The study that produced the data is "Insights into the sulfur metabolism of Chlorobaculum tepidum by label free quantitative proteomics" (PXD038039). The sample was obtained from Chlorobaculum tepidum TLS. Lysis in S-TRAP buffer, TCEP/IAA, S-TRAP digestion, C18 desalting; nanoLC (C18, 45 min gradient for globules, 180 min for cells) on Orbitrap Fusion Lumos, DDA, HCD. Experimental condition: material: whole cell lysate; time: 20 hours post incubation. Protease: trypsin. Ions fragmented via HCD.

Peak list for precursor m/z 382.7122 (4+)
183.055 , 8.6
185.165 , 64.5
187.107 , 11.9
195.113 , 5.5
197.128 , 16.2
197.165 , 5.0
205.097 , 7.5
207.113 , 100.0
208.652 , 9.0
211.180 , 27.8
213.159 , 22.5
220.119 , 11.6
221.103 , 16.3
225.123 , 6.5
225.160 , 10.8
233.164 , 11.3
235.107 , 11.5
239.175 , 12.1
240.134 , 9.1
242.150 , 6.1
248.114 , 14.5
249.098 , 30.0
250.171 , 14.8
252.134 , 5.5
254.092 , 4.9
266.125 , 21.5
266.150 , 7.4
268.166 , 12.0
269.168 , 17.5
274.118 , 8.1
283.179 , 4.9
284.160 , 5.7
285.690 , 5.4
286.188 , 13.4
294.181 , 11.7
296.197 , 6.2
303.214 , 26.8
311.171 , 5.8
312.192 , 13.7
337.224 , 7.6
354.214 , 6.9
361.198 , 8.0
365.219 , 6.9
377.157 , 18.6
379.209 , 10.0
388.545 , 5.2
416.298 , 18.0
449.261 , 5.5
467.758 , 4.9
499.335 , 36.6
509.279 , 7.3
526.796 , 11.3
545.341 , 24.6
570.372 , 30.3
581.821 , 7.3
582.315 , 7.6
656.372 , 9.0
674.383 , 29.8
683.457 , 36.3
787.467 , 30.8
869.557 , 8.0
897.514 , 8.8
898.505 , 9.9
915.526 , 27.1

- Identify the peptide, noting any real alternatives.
  SFIQHQIEEIKR (0.99)

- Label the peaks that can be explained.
  a2 = 207.113; y3 2+ = 208.652; b2 = 235.107; y2-NH3 = 286.188; y2 = 303.214; int. IQH = 379.209; y3 = 416.298; y7-H2O 2+ = 449.261; y8 2+ = 526.796; y4 = 545.341; y9-H2O 2+ = 581.821; y9-NH3 2+ = 582.315; y5-H2O = 656.372; y5 = 674.383; y6 = 787.467; y7-H2O = 897.514; y7-NH3 = 898.505; y7 = 915.526
Likely co-fragmented peptide: AGFSVLAPVKR/3 at m/z 382.23, with y4 = 499.335; y5 = 570.372; y6 = 683.457; y8 = 869.557